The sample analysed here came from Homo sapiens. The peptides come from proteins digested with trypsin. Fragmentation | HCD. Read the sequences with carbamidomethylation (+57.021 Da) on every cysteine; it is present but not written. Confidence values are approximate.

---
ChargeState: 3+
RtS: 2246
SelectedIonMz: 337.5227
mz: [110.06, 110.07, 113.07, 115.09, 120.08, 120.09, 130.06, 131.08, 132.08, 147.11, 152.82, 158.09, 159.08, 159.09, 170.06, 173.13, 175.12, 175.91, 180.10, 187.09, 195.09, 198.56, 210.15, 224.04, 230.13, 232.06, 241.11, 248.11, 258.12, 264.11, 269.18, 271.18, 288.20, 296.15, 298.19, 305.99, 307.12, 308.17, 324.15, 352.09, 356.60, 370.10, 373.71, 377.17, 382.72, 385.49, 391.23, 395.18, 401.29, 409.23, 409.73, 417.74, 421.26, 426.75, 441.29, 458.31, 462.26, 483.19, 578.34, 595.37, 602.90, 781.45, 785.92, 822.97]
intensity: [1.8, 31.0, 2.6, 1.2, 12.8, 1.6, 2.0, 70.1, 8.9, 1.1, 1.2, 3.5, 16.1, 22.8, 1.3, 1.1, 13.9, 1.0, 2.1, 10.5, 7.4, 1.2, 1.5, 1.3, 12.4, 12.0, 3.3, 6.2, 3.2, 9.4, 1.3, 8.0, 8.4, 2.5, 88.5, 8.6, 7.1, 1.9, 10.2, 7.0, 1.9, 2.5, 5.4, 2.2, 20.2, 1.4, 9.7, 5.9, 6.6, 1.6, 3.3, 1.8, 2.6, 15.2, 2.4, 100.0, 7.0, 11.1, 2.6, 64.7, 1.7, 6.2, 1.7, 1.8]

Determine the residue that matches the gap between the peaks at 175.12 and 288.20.
A residue mass of 113.08, that of leucine or isoleucine (L/I), matches the observed gap of 113.08.

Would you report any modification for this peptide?
None to report.

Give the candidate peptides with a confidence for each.
SAAWHGILR [99%]

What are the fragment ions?
mz,ion
175.12,y1
288.20,y2
401.29,y3
458.31,y4
595.37,y5
298.19,y5++
781.45,y6
391.23,y6++
426.75,y7++
462.26,y8++
159.08,b2
158.09,y1-NH3
271.18,y2-NH3
441.29,y4-NH3
578.34,y5-NH3
382.72,y6-NH3++
131.08,a2
195.09,int HG
230.13,int AW-CO
258.12,int AW
296.15,int WH-CO
308.17,int HGI
324.15,int WH
395.18,int AWH
421.26,int HGIL
110.07,immonium H
159.09,immonium W

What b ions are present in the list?
b2.

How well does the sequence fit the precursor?
The m/z calculates to 337.5225, so the error is +0.5 ppm.

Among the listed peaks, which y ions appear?
y1, y2, y3, y4, y5, y6, y7 and y8.